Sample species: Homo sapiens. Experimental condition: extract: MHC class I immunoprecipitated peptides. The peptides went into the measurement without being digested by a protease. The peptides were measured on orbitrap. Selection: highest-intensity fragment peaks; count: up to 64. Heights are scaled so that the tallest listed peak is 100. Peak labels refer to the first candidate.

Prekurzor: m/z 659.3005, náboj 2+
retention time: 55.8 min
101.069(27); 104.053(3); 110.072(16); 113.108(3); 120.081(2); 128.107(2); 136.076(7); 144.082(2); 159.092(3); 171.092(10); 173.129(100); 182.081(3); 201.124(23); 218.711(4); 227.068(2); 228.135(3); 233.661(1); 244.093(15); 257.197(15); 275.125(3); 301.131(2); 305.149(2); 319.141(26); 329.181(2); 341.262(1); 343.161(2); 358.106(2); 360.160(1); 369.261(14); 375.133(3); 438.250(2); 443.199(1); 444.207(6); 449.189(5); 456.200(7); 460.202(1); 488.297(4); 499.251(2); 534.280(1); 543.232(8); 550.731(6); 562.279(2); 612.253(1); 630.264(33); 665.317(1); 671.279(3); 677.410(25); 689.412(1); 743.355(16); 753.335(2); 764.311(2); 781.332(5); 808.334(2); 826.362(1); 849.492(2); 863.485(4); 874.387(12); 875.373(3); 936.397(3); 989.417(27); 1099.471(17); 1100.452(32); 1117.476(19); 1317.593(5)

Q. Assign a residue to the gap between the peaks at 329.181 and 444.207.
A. With a residue mass of 115.027, aspartate (D) matches the gap of 115.026.

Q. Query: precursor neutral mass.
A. Multiplying (m/z − 1.00728) by 2 gives a neutral mass of 1316.586 Da.

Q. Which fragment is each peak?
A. y(1)+ (182.081) | y(2)+ (319.141) | y(3)+ (456.200) | y(4)+ (543.232) | y(5)+ (630.264) | y(6)+ (743.355) | y(7)+ (874.387) | y(8)+ (989.417) | y(9)+ (1117.476) | b(2)+ (201.124) | b(3)+ (329.181) | b(4)+ (444.207) | y(2)-H2O+ (301.131) | y(5)-H2O+ (612.253) | y(9)-H2O+ (1099.471) | y(9)-NH3+ (1100.452) | y(9)-NH3++ (550.731) | a(2)+ (173.129) | prec+ (1317.593) | int(VQ) (228.135) | int(QD) (244.093) | int(HH) (275.125) | int(VQD) (343.161) | int(DML) (360.160) | int(QDM) (375.133) | int(SSHH) (449.189) | M immonium (104.053) | H immonium (110.072) | Y immonium (136.076)

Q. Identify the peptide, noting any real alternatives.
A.
#1 TVQDMLSSHHY | 0.99

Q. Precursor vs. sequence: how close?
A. Error +3.4 ppm vs. calculated m/z 659.2982.

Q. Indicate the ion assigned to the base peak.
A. The signal at m/z 173.129 is annotated a(2)+: the first 2 residues (TV), charge 1+, minus CO.

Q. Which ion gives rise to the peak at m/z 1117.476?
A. Assignment for m/z 1117.476: y(9)+, i.e. the last 9 residues (QDMLSSHHY), charge 1+.

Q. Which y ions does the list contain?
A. y1, y2, y3, y4, y5, y6, y7, y8 and y9.